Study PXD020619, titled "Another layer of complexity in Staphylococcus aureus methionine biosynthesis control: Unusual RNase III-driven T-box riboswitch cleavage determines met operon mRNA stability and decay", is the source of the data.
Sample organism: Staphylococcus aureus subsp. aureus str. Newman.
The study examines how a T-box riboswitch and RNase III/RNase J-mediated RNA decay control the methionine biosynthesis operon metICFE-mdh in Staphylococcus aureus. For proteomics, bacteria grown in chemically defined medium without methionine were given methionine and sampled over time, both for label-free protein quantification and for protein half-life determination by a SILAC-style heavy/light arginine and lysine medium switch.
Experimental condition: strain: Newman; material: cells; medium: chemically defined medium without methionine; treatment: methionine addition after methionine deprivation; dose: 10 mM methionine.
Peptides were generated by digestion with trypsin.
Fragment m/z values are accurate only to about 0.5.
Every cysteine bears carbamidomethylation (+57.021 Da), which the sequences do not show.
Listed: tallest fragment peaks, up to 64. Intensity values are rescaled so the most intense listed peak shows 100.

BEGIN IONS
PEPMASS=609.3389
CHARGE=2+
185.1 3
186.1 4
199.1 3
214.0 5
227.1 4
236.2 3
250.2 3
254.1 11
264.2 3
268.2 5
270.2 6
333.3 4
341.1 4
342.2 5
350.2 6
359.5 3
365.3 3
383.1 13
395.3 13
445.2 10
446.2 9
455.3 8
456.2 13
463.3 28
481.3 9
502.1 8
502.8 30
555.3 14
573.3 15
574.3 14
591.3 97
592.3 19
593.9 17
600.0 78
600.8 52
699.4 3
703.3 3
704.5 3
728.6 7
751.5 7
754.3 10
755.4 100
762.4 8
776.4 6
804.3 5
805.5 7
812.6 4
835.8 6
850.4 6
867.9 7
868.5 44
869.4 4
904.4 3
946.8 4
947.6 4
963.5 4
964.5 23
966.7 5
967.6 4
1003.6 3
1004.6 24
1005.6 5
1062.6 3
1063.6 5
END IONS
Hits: {"NVK(+8.01)LPSDSDVK(+8.01)": "99%"}
Mods: a heavy SILAC label on K3 and a heavy SILAC label on K11
Explained intensity: 49%
Bond coverage: 6 of 10
Source protein: Uncharacterized protein (NWMN_2283, A0A0H3KA78)
Location: 61-71
Protein's organism: Staphylococcus aureus
Precursor neutral mass: 1216.663 Da
Order taken from the database: N1-V2, P5-D7, S8-D9
Identified fragments:
* 186.1 = a2
* 214.0 = b2
* 236.2 = y2-H2O
* 254.1 = y2
* 333.3 = b3-NH3
* 350.2 = b3
* 445.2 = b4-H2O
* 456.2 = y4
* 463.3 = b4
* 502.8 = y9 2+
* 600.0 = p-H2O 2+
* 755.4 = y7
* 762.4 = b7
* 850.4 = y8-H2O
* 868.5 = y8
* 869.4 = y8 isotope
* 964.5 = b9
* 1004.6 = y9
* 1005.6 = y9 isotope
* 1063.6 = b10